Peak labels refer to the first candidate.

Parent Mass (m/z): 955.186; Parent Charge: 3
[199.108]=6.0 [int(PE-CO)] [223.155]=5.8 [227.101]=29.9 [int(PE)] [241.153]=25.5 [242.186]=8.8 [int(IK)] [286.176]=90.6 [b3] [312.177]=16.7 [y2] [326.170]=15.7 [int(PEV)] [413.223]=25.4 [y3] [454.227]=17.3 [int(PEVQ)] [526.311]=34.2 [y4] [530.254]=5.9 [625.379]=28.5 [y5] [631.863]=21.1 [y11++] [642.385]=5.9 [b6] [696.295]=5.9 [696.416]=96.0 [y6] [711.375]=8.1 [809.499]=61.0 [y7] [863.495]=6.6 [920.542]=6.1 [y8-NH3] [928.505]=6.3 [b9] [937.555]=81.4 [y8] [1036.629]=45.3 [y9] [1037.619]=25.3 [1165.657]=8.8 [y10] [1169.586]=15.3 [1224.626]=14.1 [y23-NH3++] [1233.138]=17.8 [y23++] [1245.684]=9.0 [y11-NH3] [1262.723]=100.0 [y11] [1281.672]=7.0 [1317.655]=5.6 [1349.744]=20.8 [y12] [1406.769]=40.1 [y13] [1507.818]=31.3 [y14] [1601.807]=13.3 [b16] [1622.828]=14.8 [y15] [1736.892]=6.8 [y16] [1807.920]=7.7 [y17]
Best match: TAIIKDNATKANDTGSPEVQIAVLTHR
Conf.: probable, 90%
Modifications: none
Cleavages seen: 20 of 26
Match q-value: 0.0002
Source protein: Small ribosomal subunit protein uS15 (rpsO, N0BCP3)
Observed mass: 2862.536 Da
Order not shown by the fragments: T1-I3, K5-D6, N7-T9, H26-R27

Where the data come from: Sample origin: Hyphomicrobium sp. MC8b. Sample details: strain: MC8b; material: cells; medium: mineral minimal medium; time: exponential phase; genome: PRJEB40967. Proteolysis: trypsin. MS used: Q Exactive HF.